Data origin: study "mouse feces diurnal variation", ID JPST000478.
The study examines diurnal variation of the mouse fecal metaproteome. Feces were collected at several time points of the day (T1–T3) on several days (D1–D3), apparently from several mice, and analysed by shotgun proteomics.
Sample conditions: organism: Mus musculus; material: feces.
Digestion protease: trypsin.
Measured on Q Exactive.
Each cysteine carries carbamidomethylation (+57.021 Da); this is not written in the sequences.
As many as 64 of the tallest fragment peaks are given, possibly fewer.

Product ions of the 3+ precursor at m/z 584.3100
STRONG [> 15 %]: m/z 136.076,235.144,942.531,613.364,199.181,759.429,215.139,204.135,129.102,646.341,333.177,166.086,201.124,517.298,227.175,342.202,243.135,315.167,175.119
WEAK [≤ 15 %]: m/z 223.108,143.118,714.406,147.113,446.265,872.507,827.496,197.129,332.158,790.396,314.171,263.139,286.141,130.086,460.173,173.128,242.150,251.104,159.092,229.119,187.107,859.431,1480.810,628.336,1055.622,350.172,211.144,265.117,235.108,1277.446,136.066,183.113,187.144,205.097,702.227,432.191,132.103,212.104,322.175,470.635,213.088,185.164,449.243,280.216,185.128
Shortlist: {"VSYVSTGGGALLEAIEGK": "very strong, 99%"}
Modifications: none; Elemental formula: C77H127N19O27; Share of listed intensity explained: 40%; Neutral mass: 1749.908 Da; Order not fixed by the main ion series: V1-S2, S5-A10
Peak labels:
* 129.102 = y1-H2O
* 130.086 = y1-NH3
* 136.076 = immonium Y
* 147.113 = y1
* 187.107 = b2
* 204.135 = y2
* 242.150 = int GAL
* 314.171 = int LEA
* 315.167 = y3-H2O
* 322.175 = a3
* 332.158 = b3-H2O
* 333.177 = y3
* 350.172 = b3
* 446.265 = y4
* 449.243 = b4
* 517.298 = y5
* 628.336 = y6-H2O
* 646.341 = y6
* 759.429 = y7
* 872.507 = y8